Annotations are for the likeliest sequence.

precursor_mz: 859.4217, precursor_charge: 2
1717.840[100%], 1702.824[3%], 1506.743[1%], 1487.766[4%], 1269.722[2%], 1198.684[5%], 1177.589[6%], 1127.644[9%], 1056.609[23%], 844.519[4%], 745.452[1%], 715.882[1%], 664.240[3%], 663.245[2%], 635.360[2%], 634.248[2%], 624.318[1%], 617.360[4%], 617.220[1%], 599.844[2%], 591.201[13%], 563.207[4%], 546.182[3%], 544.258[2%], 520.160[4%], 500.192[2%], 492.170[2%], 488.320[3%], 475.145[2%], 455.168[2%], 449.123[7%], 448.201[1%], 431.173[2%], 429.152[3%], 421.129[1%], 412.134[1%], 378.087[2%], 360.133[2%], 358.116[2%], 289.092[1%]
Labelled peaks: 488.320 y4; 617.360 y5 +E; 745.452 y6 +K; 844.519 y7 +V; 1056.609 y9 +PD; 1127.644 y10 +A; 1198.684 y11 +A; 599.844 y11^2; 1269.722 y12 +A; 635.360 y12^2; 289.092 b3 +AC[Carbamidomethyl]G; 449.123 b4 +C[Carbamidomethyl]; 520.160 b5 +A; 591.201 b6 +A; 421.129 a4; 492.170 a5; 563.207 a6; 1717.840 precursor; 360.133 GC[Carbamidomethyl]AA internal; 378.087 C[Carbamidomethyl]GC[Carbamidomethyl] internal
Possible sequences:
- AC[Carbamidomethyl]GC[Carbamidomethyl]AAAPDVKELLSR	high
Modified residues: carbamidomethylation on C2 and carbamidomethylation on C4
Calculated mass: 1716.8287 Da
Backbone bonds with an ion: 9 of 15
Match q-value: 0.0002
Protein match: Tenascin (TNC, P24821)
Location: 110-125
Species: Homo sapiens
Neutral mass: 1716.829 Da
Order taken from the database: A1-G3, P8-D9, L13-R16

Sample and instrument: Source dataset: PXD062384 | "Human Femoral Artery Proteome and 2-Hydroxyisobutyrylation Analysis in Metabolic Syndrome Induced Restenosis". Material from Homo sapiens was analysed. enzyme=trypsin. Recorded on timsTOF Pro. Note that fragments of known charge are reported as if singly charged.